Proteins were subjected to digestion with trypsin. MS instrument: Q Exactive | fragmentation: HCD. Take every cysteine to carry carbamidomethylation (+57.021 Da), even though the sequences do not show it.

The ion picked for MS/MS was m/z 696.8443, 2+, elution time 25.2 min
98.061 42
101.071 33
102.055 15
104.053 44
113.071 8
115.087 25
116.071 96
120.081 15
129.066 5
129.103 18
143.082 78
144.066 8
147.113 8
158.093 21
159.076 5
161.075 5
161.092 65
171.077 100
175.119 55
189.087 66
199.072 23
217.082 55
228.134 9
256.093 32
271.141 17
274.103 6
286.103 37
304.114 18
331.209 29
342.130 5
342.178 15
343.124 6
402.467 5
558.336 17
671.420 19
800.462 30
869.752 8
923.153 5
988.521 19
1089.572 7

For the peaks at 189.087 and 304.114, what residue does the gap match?
They sit 115.027 apart, and that matches aspartate (D) (residue mass 115.027).

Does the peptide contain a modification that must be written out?
No, none.

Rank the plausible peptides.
{"STDTGMELNLGVR": 0.99}

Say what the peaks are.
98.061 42 unassigned
101.071 33 unassigned
102.055 15 immonium E
104.053 44 immonium M
113.071 8 unassigned
115.087 25 unassigned
116.071 96 unassigned
120.081 15 unassigned
129.066 5 unassigned
129.103 18 unassigned
143.082 78 unassigned
144.066 8 unassigned
147.113 8 unassigned
158.093 21 y1-NH3
159.076 5 int(TG)
161.075 5 unassigned
161.092 65 a2
171.077 100 b2-H2O
175.119 55 y1
189.087 66 b2
199.072 23 int(TD-H2O)
217.082 55 int(TD)
228.134 9 int(LN)
256.093 32 int(DTG-H2O)
271.141 17 unassigned
274.103 6 int(DTG)
286.103 37 b3-H2O
304.114 18 b3
331.209 29 y3
342.130 5 unassigned
342.178 15 unassigned
343.124 6 unassigned
402.467 5 unassigned
558.336 17 y5
671.420 19 y6
800.462 30 y7
869.752 8 unassigned
923.153 5 unassigned
988.521 19 y9
1089.572 7 y10

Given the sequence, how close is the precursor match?
Compared with the calculated m/z (696.8430), the error amounts to +1.8 ppm.